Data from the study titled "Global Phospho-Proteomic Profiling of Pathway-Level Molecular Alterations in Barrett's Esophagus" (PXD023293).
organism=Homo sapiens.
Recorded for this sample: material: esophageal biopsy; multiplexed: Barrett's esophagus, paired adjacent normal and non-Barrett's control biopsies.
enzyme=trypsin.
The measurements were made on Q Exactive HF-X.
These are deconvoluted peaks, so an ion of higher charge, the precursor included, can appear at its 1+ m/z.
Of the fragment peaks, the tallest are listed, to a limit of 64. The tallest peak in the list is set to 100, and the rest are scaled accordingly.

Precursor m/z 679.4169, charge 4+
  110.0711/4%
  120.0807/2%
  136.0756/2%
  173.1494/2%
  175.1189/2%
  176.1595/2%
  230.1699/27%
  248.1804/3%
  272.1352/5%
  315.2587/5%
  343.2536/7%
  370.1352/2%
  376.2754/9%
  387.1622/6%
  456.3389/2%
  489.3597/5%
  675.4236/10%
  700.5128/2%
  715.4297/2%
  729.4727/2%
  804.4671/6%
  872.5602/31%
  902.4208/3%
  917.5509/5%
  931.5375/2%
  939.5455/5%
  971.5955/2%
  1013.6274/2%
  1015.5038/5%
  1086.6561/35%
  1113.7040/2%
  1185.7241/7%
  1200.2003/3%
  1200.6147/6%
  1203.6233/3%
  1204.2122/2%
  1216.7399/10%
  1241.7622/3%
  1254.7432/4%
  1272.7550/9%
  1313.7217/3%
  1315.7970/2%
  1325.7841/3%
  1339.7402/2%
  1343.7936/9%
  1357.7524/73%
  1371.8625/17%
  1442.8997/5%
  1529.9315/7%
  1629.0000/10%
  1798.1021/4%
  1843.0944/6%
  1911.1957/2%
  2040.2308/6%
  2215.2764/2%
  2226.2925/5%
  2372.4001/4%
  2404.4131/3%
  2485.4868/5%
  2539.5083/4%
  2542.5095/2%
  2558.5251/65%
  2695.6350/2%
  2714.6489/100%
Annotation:
mz,ion
376.2754,y1 +K[+229.1629]
489.3597,y2 +L
675.4236,y4 +GE
804.4671,y5 +E
917.5509,y6 +L
1371.8625,y8 +PK[+229.1629]
1442.8997,y9 +A
1529.9315,y10 +S
1629.0000,y11 +V
1843.0944,y13 +VD
2372.4001,y16 +K[+229.1629]GD
343.2536,b1 +[+229.1629]-I
700.5128,b2 +K[+229.1629]
872.5602,b4 +GD
1086.6561,b6 +VD
1185.7241,b7 +V
1272.7550,b8 +S
1343.7936,b9 +A
1798.1021,b11 +PK[+229.1629]
1911.1957,b12 +L
2040.2308,b13 +E
2226.2925,b15 +GE
1254.7432,b8-H2O
1325.7841,b9-H2O
315.2587,a1
1315.7970,a9
2714.6489,prec
230.1699,whole tag
Proposed sequence: [+229.1629]-IK[+229.1629]GDVDVSAPK[+229.1629]LEGELK[+229.1629] [0.99]
Modified residues: a TMT 6/10/11-plex tag on the N-terminus, a TMT 6/10/11-plex tag on K2, a TMT 6/10/11-plex tag on K11 and a TMT 6/10/11-plex tag on K17; Formula: C111[13C]16H216N24[15N]4O35; Calculated monoisotopic mass: 2713.6401 Da; Error: -0.6 ppm; Explained intensity: 58%; Bonds covered: 12 of 16; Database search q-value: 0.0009; From protein: Neuroblast differentiation-associated protein AHNAK (AHNAK, Q09666); Residues: 2326-2342; Species: Homo sapiens; Measured neutral mass: 2713.638 Da; Stretches of unproven order: G3-D4, V5-D6, P10-K11, G14-E15